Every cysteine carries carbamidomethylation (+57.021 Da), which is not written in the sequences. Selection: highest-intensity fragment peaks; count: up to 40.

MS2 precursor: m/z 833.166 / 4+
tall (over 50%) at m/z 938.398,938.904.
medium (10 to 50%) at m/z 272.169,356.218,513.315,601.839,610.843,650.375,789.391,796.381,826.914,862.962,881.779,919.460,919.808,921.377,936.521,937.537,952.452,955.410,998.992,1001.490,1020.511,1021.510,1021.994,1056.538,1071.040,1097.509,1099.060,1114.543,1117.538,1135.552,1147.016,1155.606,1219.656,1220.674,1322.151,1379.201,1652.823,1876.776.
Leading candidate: SALGSSALSDMISISEKPLAEQDWYHGAIPR [90%]
Formula: C146H229N39O48S | Intensity explained: 32% | Bonds covered: 10 of 30 | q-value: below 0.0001 | Protein: Tyrosine-protein kinase Fer (FER, P16591) | Position in protein: 437-467 | Order taken from the database: S1-A7, S9-M11, S13-I14, S15-K17, P18-Q22, D23-Y25, G27-I29, P30-R31
Matched peaks:
272.17 y2+
513.32 y5+
650.38 y6+
826.91 y14++
881.78 y23+++
919.46 y24+++
998.99 y17++
1097.51 y9-NH3+
1099.06 y19++
1114.54 y9+
1155.61 y20++
1322.15 y23++
1652.82 y14+

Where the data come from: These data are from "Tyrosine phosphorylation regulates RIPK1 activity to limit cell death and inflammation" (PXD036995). Organism: Homo sapiens. Conditions of this sample: strain: HEK293T; material: cells; genotype: overexpression of Flag-tagged human RIPK1; treatment: anti-Flag pull-down of Flag-RIPK1; extract: anti-Flag immunoprecipitate, in-gel tryptic digest. enzyme=trypsin. Measured on Orbitrap Fusion (HCD).